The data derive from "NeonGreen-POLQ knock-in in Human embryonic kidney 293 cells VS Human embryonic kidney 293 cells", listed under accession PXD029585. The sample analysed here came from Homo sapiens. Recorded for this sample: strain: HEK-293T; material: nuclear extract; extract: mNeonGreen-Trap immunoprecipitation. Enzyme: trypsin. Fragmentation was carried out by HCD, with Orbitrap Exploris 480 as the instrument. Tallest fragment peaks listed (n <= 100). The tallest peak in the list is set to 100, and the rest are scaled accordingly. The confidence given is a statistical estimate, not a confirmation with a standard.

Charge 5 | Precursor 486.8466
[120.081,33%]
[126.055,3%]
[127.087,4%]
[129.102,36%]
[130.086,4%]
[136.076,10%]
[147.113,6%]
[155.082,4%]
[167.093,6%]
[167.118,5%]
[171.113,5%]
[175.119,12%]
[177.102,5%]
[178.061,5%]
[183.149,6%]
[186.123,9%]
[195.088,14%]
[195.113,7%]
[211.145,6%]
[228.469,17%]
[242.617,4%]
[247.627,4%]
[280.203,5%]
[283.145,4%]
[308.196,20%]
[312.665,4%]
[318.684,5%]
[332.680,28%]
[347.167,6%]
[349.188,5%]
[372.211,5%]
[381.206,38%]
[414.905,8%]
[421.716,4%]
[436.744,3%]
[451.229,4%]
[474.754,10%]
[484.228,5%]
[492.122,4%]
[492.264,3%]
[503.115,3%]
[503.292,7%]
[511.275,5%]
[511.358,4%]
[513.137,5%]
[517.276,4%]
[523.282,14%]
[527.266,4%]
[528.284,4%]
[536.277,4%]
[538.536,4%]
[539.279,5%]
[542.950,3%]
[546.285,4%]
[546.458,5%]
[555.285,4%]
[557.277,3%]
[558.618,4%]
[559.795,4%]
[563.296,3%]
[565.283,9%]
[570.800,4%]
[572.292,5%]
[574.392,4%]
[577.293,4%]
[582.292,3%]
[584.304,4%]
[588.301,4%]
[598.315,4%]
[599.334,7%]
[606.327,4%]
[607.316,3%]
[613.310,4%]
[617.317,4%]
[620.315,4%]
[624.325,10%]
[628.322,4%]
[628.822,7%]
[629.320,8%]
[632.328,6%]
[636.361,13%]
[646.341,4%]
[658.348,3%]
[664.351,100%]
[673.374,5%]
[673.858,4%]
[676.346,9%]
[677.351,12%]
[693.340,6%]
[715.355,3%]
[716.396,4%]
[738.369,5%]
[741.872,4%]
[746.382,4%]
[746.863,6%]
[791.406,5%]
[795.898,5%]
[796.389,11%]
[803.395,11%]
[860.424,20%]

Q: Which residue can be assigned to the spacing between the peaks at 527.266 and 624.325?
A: Taking the difference yields 97.059, in agreement with proline (P), residue mass 97.053.

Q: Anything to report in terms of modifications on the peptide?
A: No, nothing to report.

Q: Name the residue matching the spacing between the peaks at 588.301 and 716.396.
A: A gap of 128.095 fits lysine (K), residue mass 128.095.

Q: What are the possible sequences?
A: FRFHKPEEANEPPLNPHGSAR, probability 99%

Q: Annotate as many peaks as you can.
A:
y_1	175.119
y_5	527.266
y_6	624.325
y_6^2	312.665
y_7	738.369
y_9^2	474.754
y_10^2	523.282
y_10^3	349.188
b_4	588.301
b_5	716.396
b_8^2	536.277
b_10^2	628.822
b_11^2	693.340
b_12^2	741.872
imm. F	120.081
b_10^2 13C	629.320